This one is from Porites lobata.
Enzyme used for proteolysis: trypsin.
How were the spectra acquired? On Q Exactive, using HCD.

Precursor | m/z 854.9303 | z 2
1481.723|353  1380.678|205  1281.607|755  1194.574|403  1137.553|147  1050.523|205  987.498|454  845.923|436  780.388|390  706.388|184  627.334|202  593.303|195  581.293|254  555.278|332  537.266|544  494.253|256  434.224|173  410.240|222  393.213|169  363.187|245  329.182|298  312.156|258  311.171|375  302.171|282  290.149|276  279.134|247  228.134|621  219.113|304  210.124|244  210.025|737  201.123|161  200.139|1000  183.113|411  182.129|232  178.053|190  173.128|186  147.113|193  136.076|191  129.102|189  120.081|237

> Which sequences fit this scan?
QVTVSGSGNVAQFASEK, 99%

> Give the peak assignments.
| m/z | ion |
|---|---|
| 147.113 | y1 +K |
| 363.187 | y3 +SE |
| 434.224 | y4 +A |
| 581.293 | y5 +F |
| 780.388 | y7 +AQ |
| 1050.523 | y10 +GNV |
| 1137.553 | y11 +S |
| 1194.574 | y12 +G |
| 1281.607 | y13 +S |
| 1380.678 | y14 +V |
| 1481.723 | y15 +T |
| 228.134 | b2 +QV |
| 329.182 | b3 +T |
| 129.102 | y1-18 |
| 210.124 | b2-18 |
| 311.171 | b3-18 |
| 312.156 | b3-17 |
| 410.240 | b4-18 |
| 555.278 | b6-17 |
| 200.139 | a2 |
| 845.923 | prec-18^2+ |
| 173.128 | VT-28 internal |
| 183.113 | VT-18 internal |
| 201.123 | VT internal |
| 219.113 | FA internal |
| 120.081 | imm F |

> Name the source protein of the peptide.
Glutamate dehydrogenase (PLOB_00042799, A0ABN8N156), residues 287 to 303.

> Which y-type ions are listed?
y1, y3, y4, y5, y7, y10, y11, y12, y13, y14 and y15.